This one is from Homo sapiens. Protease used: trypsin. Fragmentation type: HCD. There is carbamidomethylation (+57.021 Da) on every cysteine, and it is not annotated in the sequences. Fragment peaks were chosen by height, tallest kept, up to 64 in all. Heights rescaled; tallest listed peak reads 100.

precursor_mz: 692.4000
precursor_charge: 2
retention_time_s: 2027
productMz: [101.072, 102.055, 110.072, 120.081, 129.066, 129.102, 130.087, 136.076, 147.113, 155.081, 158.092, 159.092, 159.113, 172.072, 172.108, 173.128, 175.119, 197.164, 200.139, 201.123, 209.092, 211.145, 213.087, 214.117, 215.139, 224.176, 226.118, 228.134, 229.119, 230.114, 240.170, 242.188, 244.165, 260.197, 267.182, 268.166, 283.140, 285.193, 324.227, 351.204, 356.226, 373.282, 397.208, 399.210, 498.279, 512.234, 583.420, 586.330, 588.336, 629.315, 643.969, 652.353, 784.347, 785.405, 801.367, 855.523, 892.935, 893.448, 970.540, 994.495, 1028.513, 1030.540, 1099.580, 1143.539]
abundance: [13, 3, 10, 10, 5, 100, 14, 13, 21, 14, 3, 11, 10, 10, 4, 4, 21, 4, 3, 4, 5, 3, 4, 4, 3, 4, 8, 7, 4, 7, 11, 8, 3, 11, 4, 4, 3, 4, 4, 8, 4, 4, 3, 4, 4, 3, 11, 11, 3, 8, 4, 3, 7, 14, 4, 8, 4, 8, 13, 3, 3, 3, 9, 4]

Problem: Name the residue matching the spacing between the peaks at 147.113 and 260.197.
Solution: The gap amounts to 113.084; the matching residue is leucine or isoleucine (L/I) at residue mass 113.084.

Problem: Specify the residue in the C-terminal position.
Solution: K, that is, lysine.

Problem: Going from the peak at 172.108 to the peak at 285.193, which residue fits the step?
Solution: That is a gap of 113.085, so it matches leucine or isoleucine (L/I) (residue mass 113.084).

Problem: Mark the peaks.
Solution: 102.055: immonium E | 129.102: y1-H2O | 130.087: y1-NH3 | 147.113: y1 | 172.108: b1 | 242.188: y2-H2O | 260.197: y2 | 267.182: b2-H2O | 268.166: b2-NH3 | 285.193: b2 | 324.227: int(PLL) | 373.282: y3 | 397.208: b3-NH3 | 512.234: b4-NH3 | 583.420: y5 | 784.347: b7-NH3 | 801.367: b7 | 855.523: y8 | 970.540: y9 | 994.495: b9-NH3 | 1099.580: y10

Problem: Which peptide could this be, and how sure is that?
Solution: (+43.01)-KIEDASNPLLLK (confidence 90%)

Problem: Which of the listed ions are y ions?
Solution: y1, y2, y3, y5, y8, y9 and y10.